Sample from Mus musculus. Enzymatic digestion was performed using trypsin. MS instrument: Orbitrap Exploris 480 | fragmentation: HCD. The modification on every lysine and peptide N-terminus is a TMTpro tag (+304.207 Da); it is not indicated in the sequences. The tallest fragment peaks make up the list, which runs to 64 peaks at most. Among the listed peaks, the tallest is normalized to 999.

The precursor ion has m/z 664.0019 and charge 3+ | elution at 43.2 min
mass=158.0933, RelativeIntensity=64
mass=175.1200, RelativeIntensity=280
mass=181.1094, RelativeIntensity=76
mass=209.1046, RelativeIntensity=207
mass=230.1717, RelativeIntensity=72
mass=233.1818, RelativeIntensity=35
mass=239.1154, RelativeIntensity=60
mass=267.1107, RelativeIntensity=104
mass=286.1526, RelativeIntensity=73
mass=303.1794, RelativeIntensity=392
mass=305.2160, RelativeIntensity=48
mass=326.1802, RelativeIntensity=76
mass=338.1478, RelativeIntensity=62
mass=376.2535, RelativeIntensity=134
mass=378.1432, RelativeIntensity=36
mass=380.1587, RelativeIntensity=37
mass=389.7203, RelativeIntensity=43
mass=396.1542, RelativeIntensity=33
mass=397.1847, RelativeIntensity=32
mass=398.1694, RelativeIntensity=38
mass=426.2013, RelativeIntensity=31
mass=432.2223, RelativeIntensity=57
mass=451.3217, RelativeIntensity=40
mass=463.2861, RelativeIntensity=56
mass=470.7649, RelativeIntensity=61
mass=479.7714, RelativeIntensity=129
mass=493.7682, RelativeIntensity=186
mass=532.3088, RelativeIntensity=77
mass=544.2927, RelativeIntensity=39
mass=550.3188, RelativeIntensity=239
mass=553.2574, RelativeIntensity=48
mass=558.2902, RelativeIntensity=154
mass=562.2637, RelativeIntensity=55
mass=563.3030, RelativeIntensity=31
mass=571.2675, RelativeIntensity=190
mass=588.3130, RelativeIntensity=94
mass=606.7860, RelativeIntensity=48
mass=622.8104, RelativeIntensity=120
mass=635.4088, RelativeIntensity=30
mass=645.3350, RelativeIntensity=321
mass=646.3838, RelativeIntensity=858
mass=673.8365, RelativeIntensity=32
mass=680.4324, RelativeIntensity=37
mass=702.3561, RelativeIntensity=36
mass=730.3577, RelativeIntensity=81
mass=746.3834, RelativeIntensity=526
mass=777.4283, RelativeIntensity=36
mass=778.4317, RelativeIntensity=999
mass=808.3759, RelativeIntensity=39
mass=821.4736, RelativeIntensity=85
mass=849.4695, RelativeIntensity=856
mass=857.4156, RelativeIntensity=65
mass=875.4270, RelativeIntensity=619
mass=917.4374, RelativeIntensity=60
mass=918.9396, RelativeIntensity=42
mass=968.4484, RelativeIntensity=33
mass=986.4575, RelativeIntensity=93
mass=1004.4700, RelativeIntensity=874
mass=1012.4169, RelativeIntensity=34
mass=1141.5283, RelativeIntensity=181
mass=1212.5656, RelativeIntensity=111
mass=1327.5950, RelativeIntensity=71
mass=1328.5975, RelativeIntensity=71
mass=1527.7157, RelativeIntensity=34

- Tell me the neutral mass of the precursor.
  1988.984 Da, the result of (m/z minus 1.00728) times 3.

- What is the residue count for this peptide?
  Residues: 16.

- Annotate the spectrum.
  y1 (175.1200), y2 (303.1794), y3 (432.2223), y5 (588.3130), y6 (645.3350), y7 (746.3834), y8 (875.4270), y9 (1004.4700), y10 (1141.5283), y10²⁺ (571.2675), y11 (1212.5656), y11²⁺ (606.7860), y12 (1327.5950), y14 (1527.7157), b1 (376.2535), b2 (463.2861), b3 (550.3188), b5 (778.4317), b6 (849.4695), b7²⁺ (493.7682), b8²⁺ (558.2902), b9²⁺ (622.8104), b12²⁺ (730.3577), y1-NH3 (158.0933), y2-NH3 (286.1526), y8-H2O (857.4156), y9-H2O (986.4575), y10-H2O²⁺ (562.2637), b3-H2O (532.3088), a6 (821.4736), internal-AH-CO (181.1094), internal-AH (209.1046), internal-HE-CO (239.1154), internal-HE (267.1107), internal-AHE (338.1478), internal-HEE-H2O (378.1432), internal-HEE (396.1542), whole tag (305.2160), y12 M+1 (1328.5975)

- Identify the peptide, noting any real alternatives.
  ASSLDAHEETGGVEQR
Match confidence: very strong
Other contenders: none

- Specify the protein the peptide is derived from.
  Serine/threonine-protein phosphatase 4 regulatory subunit 1 (Ppp4r1, Q8K2V1), residues 537 to 552.